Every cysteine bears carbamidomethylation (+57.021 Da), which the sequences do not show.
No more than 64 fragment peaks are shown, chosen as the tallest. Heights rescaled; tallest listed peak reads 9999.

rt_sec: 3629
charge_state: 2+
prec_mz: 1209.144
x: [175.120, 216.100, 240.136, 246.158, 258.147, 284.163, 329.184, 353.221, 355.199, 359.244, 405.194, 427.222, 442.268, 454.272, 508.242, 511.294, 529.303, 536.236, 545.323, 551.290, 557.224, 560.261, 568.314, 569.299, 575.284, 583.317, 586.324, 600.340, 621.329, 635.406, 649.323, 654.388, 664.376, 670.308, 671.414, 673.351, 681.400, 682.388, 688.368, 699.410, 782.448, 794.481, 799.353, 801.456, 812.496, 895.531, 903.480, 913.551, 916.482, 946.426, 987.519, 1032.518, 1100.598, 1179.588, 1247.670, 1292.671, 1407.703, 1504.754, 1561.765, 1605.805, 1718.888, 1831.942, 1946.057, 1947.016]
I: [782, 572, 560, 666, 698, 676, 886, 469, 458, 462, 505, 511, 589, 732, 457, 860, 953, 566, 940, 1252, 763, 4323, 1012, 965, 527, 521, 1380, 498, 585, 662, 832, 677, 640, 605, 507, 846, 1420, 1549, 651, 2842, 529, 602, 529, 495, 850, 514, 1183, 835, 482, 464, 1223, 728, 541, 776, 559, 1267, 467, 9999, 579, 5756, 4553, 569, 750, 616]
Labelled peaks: 175.120 (y1); 216.100 (internal TN); 240.136 (b3-H2O); 246.158 (y2); 258.147 (b3); 329.184 (internal LTN); 353.221 (b4-H2O); 359.244 (y3); 427.222 (internal ITPD); 442.268 (internal LTNI); 454.272 (b5-H2O); 545.323 (y4); 568.314 (b6-H2O); 569.299 (b6-NH3); 586.324 (b6); 671.414 (a7); 681.400 (b7-H2O); 682.388 (b7-NH3); 699.410 (b7); 794.481 (b8-H2O); 812.496 (b8); 895.531 (b9-H2O); 903.480 (y8); 913.551 (b9); 916.482 (y16++); 1032.518 (y9); 1179.588 (y10); 1292.671 (y11); 1407.703 (y12); 1504.754 (y13); 1605.805 (y14); 1718.888 (y15)
Possible sequences:
1) VASLTNIITPDLFEGTAEWIAR: 99%
Modifications: none; Monoisotopic mass: 2416.2638 Da; Source protein: Protein farnesyltransferase subunit beta (FNTB, P49356); Taxon: Homo sapiens; Measured neutral mass: 2416.273 Da

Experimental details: Species of origin: Homo sapiens. Fragmented using HCD.